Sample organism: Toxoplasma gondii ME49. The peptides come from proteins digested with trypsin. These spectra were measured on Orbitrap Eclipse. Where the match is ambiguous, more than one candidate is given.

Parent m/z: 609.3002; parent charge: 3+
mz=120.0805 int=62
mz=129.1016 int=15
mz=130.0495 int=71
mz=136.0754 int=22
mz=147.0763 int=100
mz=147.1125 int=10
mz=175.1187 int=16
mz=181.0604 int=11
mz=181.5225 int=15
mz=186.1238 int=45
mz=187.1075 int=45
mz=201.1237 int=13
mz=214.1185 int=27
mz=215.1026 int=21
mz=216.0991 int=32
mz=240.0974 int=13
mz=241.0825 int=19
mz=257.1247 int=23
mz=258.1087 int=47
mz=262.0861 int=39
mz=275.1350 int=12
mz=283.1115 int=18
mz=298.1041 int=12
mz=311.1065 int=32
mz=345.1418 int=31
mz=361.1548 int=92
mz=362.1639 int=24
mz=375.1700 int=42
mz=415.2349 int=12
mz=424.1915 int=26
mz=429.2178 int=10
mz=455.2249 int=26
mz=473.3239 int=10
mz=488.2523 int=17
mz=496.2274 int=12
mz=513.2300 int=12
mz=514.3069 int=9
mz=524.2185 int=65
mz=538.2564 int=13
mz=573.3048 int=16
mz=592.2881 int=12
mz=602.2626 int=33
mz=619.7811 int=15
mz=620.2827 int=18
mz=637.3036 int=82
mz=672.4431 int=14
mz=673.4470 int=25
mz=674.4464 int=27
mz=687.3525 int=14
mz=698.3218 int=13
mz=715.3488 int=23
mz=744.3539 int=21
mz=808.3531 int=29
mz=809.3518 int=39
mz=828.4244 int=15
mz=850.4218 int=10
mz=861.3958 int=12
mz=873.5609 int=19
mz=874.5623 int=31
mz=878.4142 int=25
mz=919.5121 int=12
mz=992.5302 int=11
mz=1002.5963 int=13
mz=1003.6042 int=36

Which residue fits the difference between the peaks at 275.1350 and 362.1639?
A residue mass of 87.0320, that of serine (S), matches the observed gap of 87.0289.

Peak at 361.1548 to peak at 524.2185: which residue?
The peaks are 163.0637 apart, matching tyrosine (Y) with residue mass 163.0633.

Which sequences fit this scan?
  NVM[Oxidation]YLPSGVNM[Oxidation]LLSQQ	very strong

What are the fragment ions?
130.0495 y1-NH3, 136.0754 Y immonium, 147.0763 y1, 186.1238 a2, 201.1237 int. LS, 214.1185 b2, 216.0991 int. SQ, 257.1247 y2-H2O, 258.1087 y2-NH3, 262.0861 int. NM[Oxidation], 275.1350 y2, 283.1115 int. M[Oxidation]Y-CO, 311.1065 int. M[Oxidation]Y, 345.1418 y3-NH3, 361.1548 b3, 362.1639 y3, 375.1700 int. NM[Oxidation]L, 424.1915 int. M[Oxidation]YL, 455.2249 int. PSGVN, 488.2523 int. NM[Oxidation]LL, 524.2185 b4, 573.3048 b5-CH4SO, 602.2626 int. PSGVNM[Oxidation], 620.2827 b5-NH3, 637.3036 b5, 878.4142 b8

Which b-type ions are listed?
b2, b3, b4, b5 and b8.

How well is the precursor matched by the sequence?
From the calculated m/z, 609.2989, an error of +2.1 ppm follows.